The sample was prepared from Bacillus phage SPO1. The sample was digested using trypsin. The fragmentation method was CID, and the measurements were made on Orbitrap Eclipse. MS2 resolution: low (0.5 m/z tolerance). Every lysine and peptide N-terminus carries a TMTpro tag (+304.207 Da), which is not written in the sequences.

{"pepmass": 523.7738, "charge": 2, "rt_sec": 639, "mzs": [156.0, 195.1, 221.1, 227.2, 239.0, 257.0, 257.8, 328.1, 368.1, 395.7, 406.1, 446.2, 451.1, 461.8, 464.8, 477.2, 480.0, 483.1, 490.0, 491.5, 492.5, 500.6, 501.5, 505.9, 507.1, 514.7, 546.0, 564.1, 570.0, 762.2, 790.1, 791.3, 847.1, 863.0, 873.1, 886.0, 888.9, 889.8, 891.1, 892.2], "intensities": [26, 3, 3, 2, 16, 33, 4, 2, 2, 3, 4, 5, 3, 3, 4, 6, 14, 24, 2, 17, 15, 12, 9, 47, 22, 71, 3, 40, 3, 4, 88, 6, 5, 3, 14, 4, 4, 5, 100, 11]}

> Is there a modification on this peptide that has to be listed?
Negative.

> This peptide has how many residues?
A total of 7 residues.

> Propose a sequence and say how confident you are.
TASPETH [0.95]

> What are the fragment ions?
156.0 -> y1 | 239.0 -> y2-H2O | 257.0 -> y2 | 368.1 -> y3-H2O | 406.1 -> b1 | 477.2 -> b2 | 483.1 -> y4 | 514.7 -> parent-H2O++ | 564.1 -> b3 | 790.1 -> b5 | 891.1 -> b6 | 892.2 -> b6 isotope

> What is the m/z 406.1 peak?
Peak m/z 406.1 -> b1: the first residue (T), charge 1+.

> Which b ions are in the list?
b1, b2, b3, b5 and b6.